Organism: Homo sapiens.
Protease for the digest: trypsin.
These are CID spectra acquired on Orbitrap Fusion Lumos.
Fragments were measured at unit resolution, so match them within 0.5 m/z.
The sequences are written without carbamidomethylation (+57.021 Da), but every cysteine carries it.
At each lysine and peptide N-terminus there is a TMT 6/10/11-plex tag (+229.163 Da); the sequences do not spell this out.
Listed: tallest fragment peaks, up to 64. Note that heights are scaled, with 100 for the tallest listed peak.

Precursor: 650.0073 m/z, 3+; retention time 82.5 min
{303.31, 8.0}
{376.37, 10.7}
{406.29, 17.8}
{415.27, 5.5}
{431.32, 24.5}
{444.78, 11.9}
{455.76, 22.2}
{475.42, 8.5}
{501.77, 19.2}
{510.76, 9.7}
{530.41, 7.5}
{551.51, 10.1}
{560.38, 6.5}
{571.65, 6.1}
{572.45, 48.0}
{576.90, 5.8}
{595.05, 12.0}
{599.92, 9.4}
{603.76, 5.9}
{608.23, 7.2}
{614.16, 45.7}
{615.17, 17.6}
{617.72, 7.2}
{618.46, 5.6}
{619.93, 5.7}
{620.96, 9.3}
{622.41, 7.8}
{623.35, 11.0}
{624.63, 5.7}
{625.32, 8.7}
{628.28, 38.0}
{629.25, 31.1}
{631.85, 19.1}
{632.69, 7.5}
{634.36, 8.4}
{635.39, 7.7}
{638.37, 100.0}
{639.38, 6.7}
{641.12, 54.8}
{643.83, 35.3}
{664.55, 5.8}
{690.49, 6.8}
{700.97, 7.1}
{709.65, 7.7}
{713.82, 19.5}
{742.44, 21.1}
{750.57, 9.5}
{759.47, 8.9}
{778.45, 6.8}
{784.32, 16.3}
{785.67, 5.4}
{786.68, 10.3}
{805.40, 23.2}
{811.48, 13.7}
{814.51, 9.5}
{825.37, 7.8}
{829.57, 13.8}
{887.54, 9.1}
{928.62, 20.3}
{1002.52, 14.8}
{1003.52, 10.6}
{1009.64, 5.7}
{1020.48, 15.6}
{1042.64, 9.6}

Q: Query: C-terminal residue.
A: R = arginine.

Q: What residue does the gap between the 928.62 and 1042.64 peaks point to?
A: For a gap of 114.02, the match is asparagine (N), with residue mass 114.04.

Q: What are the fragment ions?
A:
mz,ion
303.31,y2
431.32,y3
444.78,y7-H2O++
501.77,y8-H2O++
510.76,y8++
530.41,y4
560.38,y9++
572.45,b9++
603.76,y10++
620.96,b10-H2O++
690.49,y5
700.97,b11-H2O++
742.44,b5
750.57,b12-H2O++
759.47,b12++
805.40,y6
811.48,b6-H2O
814.51,b13-H2O++
829.57,b6
887.54,b14++
928.62,b7
1002.52,y8-H2O
1003.52,y8-H2O iso1
1020.48,y8
1042.64,b8

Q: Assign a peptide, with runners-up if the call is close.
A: LVNSVSVNTDCVQQR [secure]